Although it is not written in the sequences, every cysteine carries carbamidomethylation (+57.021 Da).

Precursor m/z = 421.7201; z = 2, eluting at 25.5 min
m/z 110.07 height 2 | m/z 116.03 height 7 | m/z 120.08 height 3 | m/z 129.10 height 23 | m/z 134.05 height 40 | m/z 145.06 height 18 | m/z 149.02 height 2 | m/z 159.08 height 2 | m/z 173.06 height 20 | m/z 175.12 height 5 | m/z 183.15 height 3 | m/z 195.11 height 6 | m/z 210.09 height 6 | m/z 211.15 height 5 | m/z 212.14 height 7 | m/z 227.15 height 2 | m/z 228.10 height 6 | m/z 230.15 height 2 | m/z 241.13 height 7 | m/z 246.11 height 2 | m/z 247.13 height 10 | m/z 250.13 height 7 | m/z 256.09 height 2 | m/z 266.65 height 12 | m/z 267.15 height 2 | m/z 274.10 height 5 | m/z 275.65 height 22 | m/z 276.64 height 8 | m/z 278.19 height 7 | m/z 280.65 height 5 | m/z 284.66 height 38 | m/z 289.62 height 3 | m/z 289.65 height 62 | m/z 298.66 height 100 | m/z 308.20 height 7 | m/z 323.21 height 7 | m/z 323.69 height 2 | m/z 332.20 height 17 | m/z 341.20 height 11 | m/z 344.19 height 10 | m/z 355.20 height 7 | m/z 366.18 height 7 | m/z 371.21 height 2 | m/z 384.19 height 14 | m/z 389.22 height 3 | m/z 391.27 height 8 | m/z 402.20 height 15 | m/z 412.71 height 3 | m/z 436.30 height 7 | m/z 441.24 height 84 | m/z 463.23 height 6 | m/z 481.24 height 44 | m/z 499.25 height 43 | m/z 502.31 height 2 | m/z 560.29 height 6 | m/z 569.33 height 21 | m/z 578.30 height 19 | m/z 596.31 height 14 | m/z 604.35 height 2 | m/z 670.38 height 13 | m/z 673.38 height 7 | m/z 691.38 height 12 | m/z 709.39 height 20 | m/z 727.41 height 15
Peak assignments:
| m/z | ion |
|---|---|
| 298.66 | b6++ |
| 441.24 | y4 |
| 289.65 | b6-H2O++ |
| 481.24 | b5-H2O |
| 499.25 | b5 |
| 134.05 | y1 |
| 569.33 | y5 |
| 709.39 | b7 |
| 173.06 | b2 |
| 578.30 | b6-H2O |
| 145.06 | a2 |
| 402.20 | b4 |
| 727.41 | y7 |
| 596.31 | b6 |
| 384.19 | b4-H2O |
| 670.38 | y6 |
| 691.38 | b7-H2O |
| 247.13 | y2 |
| 344.19 | y3 |
| 355.20 | b7++ |
| 436.30 | int KPPL |
| 241.13 | b5-H2O++ |
| 250.13 | b5++ |
| 116.03 | y1-H2O |
| 212.14 | int TK-H2O |
| 308.20 | int PPL |
| 323.21 | int KPP |
| 195.11 | int PP |
| 274.10 | b3 |
| 211.15 | int PL |
| 412.71 | precursor-H2O++ |
| 183.15 | int PL-CO |
| 159.08 | int GT |
| 256.09 | b3-H2O |
| 246.11 | a3 |
| 230.15 | int TK |
Best hit: N(deam)GTKPPLD (confidence 0.99)
Modified residues: deamidation on N1
Mass error: +8.9 ppm
Intensity explained: 75%
Backbone bonds with an ion: 7 of 7
Source protein: Nuclear valosin-containing protein-like (NVL, O15381)
Position in protein: 764-771
Organism: Homo sapiens
Observed mass: 841.426 Da
Order not fixed by the main ion series: none

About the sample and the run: Species of origin: Homo sapiens. Tandem mass spectra were obtained by HCD.